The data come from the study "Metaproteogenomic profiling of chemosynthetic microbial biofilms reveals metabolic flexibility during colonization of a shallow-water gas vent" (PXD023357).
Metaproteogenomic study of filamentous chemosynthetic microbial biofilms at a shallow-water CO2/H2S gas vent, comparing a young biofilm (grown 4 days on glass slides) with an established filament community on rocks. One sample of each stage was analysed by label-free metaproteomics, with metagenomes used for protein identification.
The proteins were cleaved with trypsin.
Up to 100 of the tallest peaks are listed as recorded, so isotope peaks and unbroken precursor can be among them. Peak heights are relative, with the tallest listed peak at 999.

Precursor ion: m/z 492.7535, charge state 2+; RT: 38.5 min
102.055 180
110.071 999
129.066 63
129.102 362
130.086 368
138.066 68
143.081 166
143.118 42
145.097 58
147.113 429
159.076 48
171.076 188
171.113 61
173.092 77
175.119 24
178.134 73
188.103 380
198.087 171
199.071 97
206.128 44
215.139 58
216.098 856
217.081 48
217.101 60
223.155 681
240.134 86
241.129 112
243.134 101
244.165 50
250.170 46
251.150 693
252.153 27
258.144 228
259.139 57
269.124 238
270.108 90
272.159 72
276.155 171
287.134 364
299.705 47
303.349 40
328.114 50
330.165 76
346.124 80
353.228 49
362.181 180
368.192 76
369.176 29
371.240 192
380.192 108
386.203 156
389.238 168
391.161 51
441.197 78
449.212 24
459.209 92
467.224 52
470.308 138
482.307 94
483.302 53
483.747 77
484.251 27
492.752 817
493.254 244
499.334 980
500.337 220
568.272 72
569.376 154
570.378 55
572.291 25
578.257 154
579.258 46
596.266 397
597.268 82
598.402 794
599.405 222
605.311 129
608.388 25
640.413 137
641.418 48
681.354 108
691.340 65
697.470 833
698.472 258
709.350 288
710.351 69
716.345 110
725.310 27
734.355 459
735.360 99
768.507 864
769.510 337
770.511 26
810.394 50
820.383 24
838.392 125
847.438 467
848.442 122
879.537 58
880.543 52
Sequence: HLESELEK (99%)
Mods: none; Calculated mass: 983.4924 Da; Matched intensity: 48%; Measured neutral mass: 983.492 Da
Ions assigned:
y1	147.113
y2	276.155
y3	389.238
y5	605.311
y6	734.355
y7	847.438
b2	251.150
b3	380.192
b4	467.224
b5	596.266
b6	709.350
b7	838.392
y1-H2O	129.102
y1-NH3	130.086
y2-H2O	258.144
y6-H2O	716.345
b3-H2O	362.181
b4-H2O	449.212
b5-H2O	578.257
b6-H2O	691.340
b7-H2O	820.383
a2	223.155
a5	568.272
a6	681.354
a7	810.394
p-H2O(2+)	483.747
p(2+)	492.752
internal ESE-H2O	328.114
internal LES	330.165
internal ESE	346.124
internal LESE	459.209
imm E	102.055
imm H	110.071
b2 M+1	252.153
p-H2O(2+) M+1	484.251
p(2+) M+1	493.254
b5-H2O M+1	579.258
b5 M+1	597.268
b6 M+1	710.351
y6 M+1	735.360
y7 M+1	848.442
Apparently also in the isolation window: NTAVVPVRK (2+, m/z 492.30): b2 216.098, b3 287.134, b4 386.203, y4 499.334, y5 598.402, y6 697.470, y7 768.507